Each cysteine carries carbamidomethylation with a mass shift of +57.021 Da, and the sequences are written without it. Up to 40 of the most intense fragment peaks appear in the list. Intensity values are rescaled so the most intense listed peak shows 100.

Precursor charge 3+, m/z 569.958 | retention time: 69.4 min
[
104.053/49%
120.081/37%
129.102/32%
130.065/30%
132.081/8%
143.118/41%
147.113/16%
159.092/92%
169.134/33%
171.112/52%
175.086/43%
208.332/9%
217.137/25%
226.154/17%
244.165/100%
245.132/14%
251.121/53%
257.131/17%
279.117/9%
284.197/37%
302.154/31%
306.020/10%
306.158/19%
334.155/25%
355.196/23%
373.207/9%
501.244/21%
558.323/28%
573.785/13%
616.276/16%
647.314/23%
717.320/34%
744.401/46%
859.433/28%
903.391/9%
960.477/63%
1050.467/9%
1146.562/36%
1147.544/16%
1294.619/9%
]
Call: LGLMFWTDWGKEPK
Assignment confidence: very high
Modifications: none; Elemental formula: C82H118N18O20S; Monoisotopic mass: 1706.8490 Da; Share of listed intensity explained: 80%; Taxon: Homo sapiens; Precursor neutral mass: 1706.852 Da; Residues the ladder does not order: L1-G2, G10-K11
What each peak is:
[
104.053/49% (immonium M)
120.081/37% (immonium F)
129.102/32% (y1-H2O)
130.065/30% (unknown)
132.081/8% (unknown)
143.118/41% (a2)
147.113/16% (y1)
159.092/92% (immonium W)
169.134/33% (unknown)
171.112/52% (b2)
175.086/43% (unknown)
208.332/9% (unknown)
217.137/25% (internal-LM-CO)
226.154/17% (y2-H2O)
244.165/100% (y2)
245.132/14% (internal-LM)
251.121/53% (internal-MF-CO)
257.131/17% (unknown)
279.117/9% (internal-MF)
284.197/37% (b3)
302.154/31% (internal-GLM)
306.020/10% (unknown)
306.158/19% (internal-FW-CO)
334.155/25% (internal-FW)
355.196/23% (y3-H2O)
373.207/9% (y3)
501.244/21% (internal-WGKE)
558.323/28% (y5)
573.785/13% (y9²⁺)
616.276/16% (unknown)
647.314/23% (y10²⁺)
717.320/34% (unknown)
744.401/46% (y6)
859.433/28% (y7)
903.391/9% (unknown)
960.477/63% (y8)
1050.467/9% (unknown)
1146.562/36% (y9)
1147.544/16% (unknown)
1294.619/9% (unknown)
]

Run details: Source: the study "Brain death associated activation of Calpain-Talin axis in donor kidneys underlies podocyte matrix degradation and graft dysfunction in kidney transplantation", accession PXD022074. The sample originates from Homo sapiens. Sample conditions: run type: fraction series; material: kidney cortex biopsy, pooled; fraction: gel slice 01. Digestion was done with trypsin. The peptides were measured on Q Exactive HF.